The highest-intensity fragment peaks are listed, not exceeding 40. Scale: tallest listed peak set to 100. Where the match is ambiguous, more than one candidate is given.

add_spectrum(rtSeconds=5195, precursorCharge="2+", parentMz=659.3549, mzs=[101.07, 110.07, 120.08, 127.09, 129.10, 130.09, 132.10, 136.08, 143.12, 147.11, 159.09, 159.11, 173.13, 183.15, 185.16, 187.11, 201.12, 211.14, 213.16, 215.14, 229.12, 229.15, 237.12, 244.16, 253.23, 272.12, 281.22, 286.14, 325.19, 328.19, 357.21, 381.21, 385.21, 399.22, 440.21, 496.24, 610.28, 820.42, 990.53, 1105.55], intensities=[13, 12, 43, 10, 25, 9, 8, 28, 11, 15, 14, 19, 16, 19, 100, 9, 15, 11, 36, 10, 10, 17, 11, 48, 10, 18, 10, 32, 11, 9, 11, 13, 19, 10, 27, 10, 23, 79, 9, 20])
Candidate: IVDGLPINDFSK (99%)
Modifications: none; Formula: C60H96N14O19; Calculated mass: 1316.6976 Da; Precursor mass error: -1.8 ppm; Share of listed intensity explained: 66%; Bond coverage: 8 of 11; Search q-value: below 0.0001; Order taken from the database: I1-V2, P6-I7, F10-S11
Matched peaks:
147.11: y1
381.21: y3
496.24: y4
610.28: y5
820.42: y7
990.53: y9
1105.55: y10
213.16: b2
328.19: b3
385.21: b4
129.10: y1-H2O
130.09: y1-NH3
185.16: a2
357.21: a4
183.15: int(LP-CO)
211.14: int(LP)
272.12: int(VDG)
286.14: int(DGL)
325.19: int(PIN)
440.21: int(PIND)
120.08: F immonium

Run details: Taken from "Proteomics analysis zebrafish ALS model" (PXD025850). The sample is from Danio rerio. Recorded for this sample: material: whole larvae; time: 6 days post fertilization. Protein cleavage by trypsin. The instrument used was Q Exactive.